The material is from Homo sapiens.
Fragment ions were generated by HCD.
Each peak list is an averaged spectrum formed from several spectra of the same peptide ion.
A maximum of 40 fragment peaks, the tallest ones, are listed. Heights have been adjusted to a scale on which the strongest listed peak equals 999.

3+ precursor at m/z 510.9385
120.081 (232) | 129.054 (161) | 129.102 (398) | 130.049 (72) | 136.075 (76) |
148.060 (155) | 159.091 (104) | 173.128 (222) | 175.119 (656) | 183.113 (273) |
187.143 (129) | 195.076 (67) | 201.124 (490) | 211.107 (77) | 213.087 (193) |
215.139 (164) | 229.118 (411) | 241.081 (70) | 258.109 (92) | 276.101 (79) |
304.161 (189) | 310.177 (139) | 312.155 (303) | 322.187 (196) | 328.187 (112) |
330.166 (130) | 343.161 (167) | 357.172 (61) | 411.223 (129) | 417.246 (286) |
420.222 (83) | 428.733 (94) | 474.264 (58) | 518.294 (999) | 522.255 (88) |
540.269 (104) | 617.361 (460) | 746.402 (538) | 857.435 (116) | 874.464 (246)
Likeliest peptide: EVVETVQEVTLER
Estimated probability: 0.99
Elemental formula: C65H111N17O25
Protein: Gasdermin-A (GSDMA, Q96QA5)
Protein positions: 155-167
Order not fixed by the main ion series: E1-V2, E4-V6
Fragment matches:
- 175.119: y1+ +R
- 304.161: y2+ +E
- 417.246: y3+ +L
- 518.294: y4+ +T
- 617.361: y5+ +V
- 746.402: y6+ +E
- 874.464: y7+ +Q
- 229.118: b2+ +EV
- 328.187: b3+ +V
- 857.435: y7-NH3+
- 428.733: y7-H2O++
- 211.107: b2-H2O+
- 310.177: b3-H2O+
- 540.269: b5-H2O+
- 201.124: a2+
- 187.143: int(TL-CO)
- 215.139: int(TL)
- 258.109: int(QE)
- 312.155: int(VET-H2O)
- 330.166: int(VET)
- 357.172: int(VQE)